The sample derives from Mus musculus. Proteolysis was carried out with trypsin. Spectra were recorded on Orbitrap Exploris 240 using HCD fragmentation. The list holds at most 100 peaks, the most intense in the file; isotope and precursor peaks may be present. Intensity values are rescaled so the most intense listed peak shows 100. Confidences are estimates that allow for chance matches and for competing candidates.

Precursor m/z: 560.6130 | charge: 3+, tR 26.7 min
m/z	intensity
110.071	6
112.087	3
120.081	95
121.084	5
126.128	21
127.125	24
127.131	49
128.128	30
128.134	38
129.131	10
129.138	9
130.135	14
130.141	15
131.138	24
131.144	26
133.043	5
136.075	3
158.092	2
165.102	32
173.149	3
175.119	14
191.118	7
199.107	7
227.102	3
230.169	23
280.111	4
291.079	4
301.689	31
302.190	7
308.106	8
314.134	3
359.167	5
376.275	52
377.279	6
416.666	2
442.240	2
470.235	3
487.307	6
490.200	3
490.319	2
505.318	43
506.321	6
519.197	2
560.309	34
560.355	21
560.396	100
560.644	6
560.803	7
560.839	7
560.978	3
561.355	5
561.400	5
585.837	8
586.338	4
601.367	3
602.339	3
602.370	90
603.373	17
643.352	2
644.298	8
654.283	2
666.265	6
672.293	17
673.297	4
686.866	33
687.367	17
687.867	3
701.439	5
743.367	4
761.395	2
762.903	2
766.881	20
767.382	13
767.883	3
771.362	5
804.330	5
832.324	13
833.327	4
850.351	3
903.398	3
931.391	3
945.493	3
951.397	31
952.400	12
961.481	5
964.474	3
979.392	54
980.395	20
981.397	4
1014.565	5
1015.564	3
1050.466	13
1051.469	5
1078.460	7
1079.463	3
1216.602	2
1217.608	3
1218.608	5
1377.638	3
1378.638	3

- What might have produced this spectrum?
  - FC(+57.02)SDRPSEVPEK(+229.16) (99%)

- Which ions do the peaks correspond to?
  y1 at 376.275 | y2 at 505.318 | y3 at 602.370 | y3 2+ at 301.689 | y4 at 701.439 | y7 at 1014.565 | y8 2+ at 585.837 | y9 2+ at 643.352 | y10 2+ at 686.866 | y11 2+ at 766.881 | b2 at 308.106 | b5 at 666.265 | b7 at 850.351 | b8 at 979.392 | b8 2+ at 490.200 | b9 at 1078.460 | y2-H2O at 487.307 | a2 at 280.111 | a8 at 951.397 | a9 at 1050.466 | int(PE-CO) at 199.107 | int(PE) at 227.102 | int(PSE) at 314.134 | int(SDR) at 359.167 | int(RPSE) at 470.235 | int(C(+57.02)SDR) at 519.197 | immonium R-NH3 at 112.087 | immonium F at 120.081 | immonium C(cam) at 133.043 | tag ion at 230.169 | reporter at 126.128 | reporter at 127.125 | reporter at 127.131 | reporter at 128.128 | reporter at 128.134 | reporter at 129.131 | reporter at 129.138 | reporter at 130.135 | reporter at 130.141 | reporter at 131.138 | reporter at 131.144 | immonium F iso1 at 121.084 | y3 2+ iso1 at 302.190 | y1 iso1 at 377.279 | y2 iso1 at 506.321 | y8 2+ iso1 at 586.338 | y3 iso1 at 603.373 | y10 2+ iso1 at 687.367 | y10 2+ iso2 at 687.867 | y11 2+ iso1 at 767.382 | y11 2+ iso2 at 767.883 | a8 iso1 at 952.400 | b8 iso1 at 980.395 | b8 iso2 at 981.397 | y7 iso1 at 1015.564 | a9 iso1 at 1051.469 | b9 iso1 at 1079.463

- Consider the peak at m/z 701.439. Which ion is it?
  m/z 701.439: y4, the last 4 residues (VPEK), charge 1+.

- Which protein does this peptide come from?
  Acyl-coenzyme A diphosphatase NUDT19 (Nudt19, P11930), residues 258 to 269.

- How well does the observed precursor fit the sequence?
  The m/z should be 560.6135 in theory, so the error is -0.9 ppm.